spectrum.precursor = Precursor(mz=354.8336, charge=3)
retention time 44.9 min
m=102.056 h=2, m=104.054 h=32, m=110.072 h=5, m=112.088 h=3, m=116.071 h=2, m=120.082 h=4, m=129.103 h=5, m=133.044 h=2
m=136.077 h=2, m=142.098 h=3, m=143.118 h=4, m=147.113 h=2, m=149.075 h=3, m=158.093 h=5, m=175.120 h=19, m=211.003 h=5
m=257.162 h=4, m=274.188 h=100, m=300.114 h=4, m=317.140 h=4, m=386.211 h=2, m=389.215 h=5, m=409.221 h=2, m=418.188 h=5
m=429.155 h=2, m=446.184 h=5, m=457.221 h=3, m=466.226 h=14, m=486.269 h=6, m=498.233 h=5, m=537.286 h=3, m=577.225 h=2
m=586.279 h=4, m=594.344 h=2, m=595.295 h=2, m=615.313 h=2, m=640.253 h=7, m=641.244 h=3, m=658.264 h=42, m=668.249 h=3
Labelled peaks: 175.120 (y1 +R); 274.188 (y2 +V); 389.215 (y3 +D); 486.269 (y4 +P); 615.313 (y5 +E); 386.211 (y6++ +R); 466.226 (y7++ +C(cam)); 577.225 (b4); 158.093 (y1-NH3); 257.162 (y2-NH3); 457.221 (y7-H2O++); 317.140 (C(cam)R internal); 446.184 (C(cam)RE internal); 498.233 (REPD internal); 102.056 (imm. E); 104.054 (imm. M); 112.088 (imm. R-NH3); 133.044 (imm. C(cam))
Likeliest peptide: MC(cam)REPDVR (confidence 0.99)
Mods: carbamidomethylation on C2 | Calculated mass: 1061.4746 Da | Error: +4.1 ppm | Bonds covered: 7 of 7 | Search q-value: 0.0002 | Observed mass: 1061.479 Da | Order not fixed by the main ion series: none

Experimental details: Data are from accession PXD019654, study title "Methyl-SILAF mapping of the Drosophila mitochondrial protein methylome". The biological material was derived from Drosophila melanogaster. Protease for the digest: trypsin. The peptide ions were fragmented by HCD.